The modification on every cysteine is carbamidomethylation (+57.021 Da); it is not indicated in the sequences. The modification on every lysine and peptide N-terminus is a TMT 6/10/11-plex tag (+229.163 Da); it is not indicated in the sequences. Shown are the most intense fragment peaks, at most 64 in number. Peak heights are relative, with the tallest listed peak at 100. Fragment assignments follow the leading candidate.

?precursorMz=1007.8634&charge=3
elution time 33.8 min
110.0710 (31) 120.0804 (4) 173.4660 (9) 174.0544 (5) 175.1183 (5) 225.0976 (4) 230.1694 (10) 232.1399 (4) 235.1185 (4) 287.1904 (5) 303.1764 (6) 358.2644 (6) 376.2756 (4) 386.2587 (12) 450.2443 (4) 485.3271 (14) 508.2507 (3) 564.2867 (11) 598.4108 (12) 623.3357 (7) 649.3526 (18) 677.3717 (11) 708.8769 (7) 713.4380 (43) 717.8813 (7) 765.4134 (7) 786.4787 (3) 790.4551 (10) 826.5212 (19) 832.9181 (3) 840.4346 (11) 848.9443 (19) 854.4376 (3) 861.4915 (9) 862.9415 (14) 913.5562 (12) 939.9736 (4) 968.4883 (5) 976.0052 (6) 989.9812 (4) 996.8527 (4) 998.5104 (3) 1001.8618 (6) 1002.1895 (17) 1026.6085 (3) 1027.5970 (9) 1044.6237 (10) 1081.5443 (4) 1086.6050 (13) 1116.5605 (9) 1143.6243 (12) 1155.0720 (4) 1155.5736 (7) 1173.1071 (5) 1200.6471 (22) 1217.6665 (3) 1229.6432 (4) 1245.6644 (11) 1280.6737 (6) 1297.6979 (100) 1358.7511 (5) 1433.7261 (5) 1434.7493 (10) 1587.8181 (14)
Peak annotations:
175.1183 y1 +R
232.1399 y2 +G
303.1764 y3 +A
450.2443 y4 +F
564.2867 y5 +N
677.3717 y6 +I
790.4551 y7 +L
861.4915 y8 +A
1086.6050 y10 +PQ
1143.6243 y11 +G
1200.6471 y12 +G
1297.6979 y13 +P
649.3526 y13 2+
1434.7493 y14 +H
717.8813 y14 2+
1155.0720 y21 2+
287.1904 b1 +G
386.2587 b2 +V
485.3271 b3 +V
598.4108 b4 +L
713.4380 b5 +D
826.5212 b6 +L
913.5562 b7 +S
1027.5970 b8 +N
1245.6644 b9 +W[+31.9898]
1358.7511 b10 +L
1587.8181 b12 +ND
862.9415 b13 2+ +H
939.9736 b15 2+ +PG
968.4883 b16 2+ +G
1116.5605 b19 2+ +PQA
1173.1071 b20 2+ +L
1229.6432 b21 2+ +I
1280.6737 y13-NH3
358.2644 a2
1217.6665 a9
1001.8618 p-H2O 3+
1002.1895 p-NH3 3+
235.1185 HP internal
508.2507 PGGPQA internal
110.0710 immonium H
120.0804 immonium F
230.1694 cleaved tag
1155.5736 y21 2+ 13C
Sequences that fit:
- GVVLDLSNW[+31.9898]LNDHPGGPQALINFAGR 0.90
Calculated monoisotopic mass: 3020.5671 Da
Precursor error: +0.4 ppm
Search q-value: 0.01
From protein: fumarate reductase (NADH) (CTHT_0054940, G0SBV6)
Location: 563-588
Taxon: Chaetomium thermophilum
Observed mass: 3020.568 Da

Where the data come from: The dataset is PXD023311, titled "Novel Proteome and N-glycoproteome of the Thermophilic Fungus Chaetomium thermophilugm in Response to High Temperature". Sample: Thermochaetoides thermophila. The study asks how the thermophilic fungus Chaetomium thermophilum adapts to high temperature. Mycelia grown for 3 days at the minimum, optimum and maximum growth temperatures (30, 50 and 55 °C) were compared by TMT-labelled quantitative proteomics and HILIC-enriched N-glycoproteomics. The sample: strain: CGMCC 3.17990; material: mycelium; medium: CCM medium; time: 3 days growth; temperature: 30, 50 and 55 °C mixed in one TMT set; fraction: 6. Peptides were produced with trypsin as the protease. Mass spectrometer Q Exactive Plus, fragmentation HCD.